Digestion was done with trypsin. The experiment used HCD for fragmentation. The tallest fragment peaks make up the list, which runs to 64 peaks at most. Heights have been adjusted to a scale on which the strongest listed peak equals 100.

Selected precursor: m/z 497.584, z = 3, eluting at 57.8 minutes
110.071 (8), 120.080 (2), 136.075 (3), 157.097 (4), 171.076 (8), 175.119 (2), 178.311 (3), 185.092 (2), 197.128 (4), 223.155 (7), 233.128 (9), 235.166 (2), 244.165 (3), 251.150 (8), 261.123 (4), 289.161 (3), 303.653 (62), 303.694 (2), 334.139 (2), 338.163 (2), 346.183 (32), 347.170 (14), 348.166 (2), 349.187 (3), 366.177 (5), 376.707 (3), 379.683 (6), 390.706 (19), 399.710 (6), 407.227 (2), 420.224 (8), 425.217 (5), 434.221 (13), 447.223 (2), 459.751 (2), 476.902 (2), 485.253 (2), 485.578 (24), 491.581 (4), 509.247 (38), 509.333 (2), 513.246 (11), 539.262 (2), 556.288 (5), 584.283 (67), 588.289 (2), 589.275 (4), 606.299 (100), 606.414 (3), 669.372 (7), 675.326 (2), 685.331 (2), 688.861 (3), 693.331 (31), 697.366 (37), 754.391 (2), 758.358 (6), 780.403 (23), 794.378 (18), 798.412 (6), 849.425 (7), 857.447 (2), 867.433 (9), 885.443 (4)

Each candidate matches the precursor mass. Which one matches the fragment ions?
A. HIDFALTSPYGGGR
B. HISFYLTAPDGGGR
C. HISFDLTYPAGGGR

HIDFALTSPYGGGR, option A.

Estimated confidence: 99%
Interpreted peaks:
m/z 110.07: Imm-H
m/z 120.08: Imm-F
m/z 136.08: Imm-Y
m/z 157.10: internal SP-CO
m/z 175.12: y_1
m/z 185.09: internal SP
m/z 223.16: a_2
m/z 233.13: internal PY-CO
m/z 251.15: b_2
m/z 261.12: internal PY
m/z 289.16: y_3
m/z 303.65: y_6^2
m/z 334.14: internal DFA
m/z 338.16: y_7-H2O^2
m/z 346.18: y_4
m/z 347.17: y_7^2
m/z 348.17: b_3-H2O
m/z 349.19: b_6^2
m/z 366.18: b_3
m/z 390.71: b_7-H2O^2
m/z 399.71: b_7^2
m/z 434.22: b_8-H2O^2
m/z 447.22: internal IDFA
m/z 485.25: a_4
m/z 491.58: precursor-H2O^3
m/z 509.25: y_5
m/z 513.25: b_4
m/z 556.29: a_5
m/z 584.28: b_5
m/z 589.28: y_6-NH3
m/z 606.30: y_6
m/z 669.37: a_6
m/z 675.33: y_7-H2O
m/z 693.33: y_7
m/z 697.37: b_6
m/z 780.40: b_7-H2O
m/z 794.38: y_8
m/z 798.41: b_7
m/z 857.45: a_8
m/z 867.43: b_8-H2O
m/z 885.44: b_8